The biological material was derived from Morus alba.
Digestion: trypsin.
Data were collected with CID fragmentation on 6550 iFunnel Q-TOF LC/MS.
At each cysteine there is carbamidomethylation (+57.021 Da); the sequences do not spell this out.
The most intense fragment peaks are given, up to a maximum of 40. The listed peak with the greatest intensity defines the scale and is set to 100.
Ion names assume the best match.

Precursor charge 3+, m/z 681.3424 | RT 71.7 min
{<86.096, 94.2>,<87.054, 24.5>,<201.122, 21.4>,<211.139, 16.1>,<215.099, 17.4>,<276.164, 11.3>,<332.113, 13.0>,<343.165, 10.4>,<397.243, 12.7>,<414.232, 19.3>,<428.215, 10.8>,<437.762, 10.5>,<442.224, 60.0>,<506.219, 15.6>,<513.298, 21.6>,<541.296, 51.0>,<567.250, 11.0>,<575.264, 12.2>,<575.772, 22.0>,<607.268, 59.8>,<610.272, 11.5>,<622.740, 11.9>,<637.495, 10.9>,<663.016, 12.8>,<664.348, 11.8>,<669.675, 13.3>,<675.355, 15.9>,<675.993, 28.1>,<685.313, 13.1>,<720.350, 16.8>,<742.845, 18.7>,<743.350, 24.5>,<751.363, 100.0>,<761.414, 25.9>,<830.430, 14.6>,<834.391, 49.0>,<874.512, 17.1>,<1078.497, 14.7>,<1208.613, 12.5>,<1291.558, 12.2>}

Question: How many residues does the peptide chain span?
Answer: The peptide is 18 residues long.

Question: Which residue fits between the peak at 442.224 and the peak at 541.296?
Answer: A gap of 99.072 fits valine (V), residue mass 99.068.

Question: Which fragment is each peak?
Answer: 276.164 (y2) | 506.219 (y4) | 607.268 (y5) | 720.350 (y6) | 834.391 (y7) | 1291.558 (y11) | 751.363 (y13²⁺) | 215.099 (b2) | 442.224 (b4) | 541.296 (b5) | 1208.613 (b11) | 742.845 (y13-NH3²⁺) | 1078.497 (b10-NH3) | 414.232 (a4) | 513.298 (a5) | 86.096 (immonium L/I) | 87.054 (immonium N) | 743.350 (y13-NH3²⁺ iso1)

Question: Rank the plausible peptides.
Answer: VDLNVPLDDNLNITDDTR [99%]

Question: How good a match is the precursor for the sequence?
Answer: The computed m/z is 681.3394; the error is therefore +4.4 ppm.

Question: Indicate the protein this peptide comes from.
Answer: Phosphoglycerate kinase (L484_003013, W9QWX1, Morus notabilis), residues 24 to 41.

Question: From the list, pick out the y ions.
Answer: y2, y4, y5, y6, y7, y11 and y13.

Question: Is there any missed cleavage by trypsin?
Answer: Count: 0.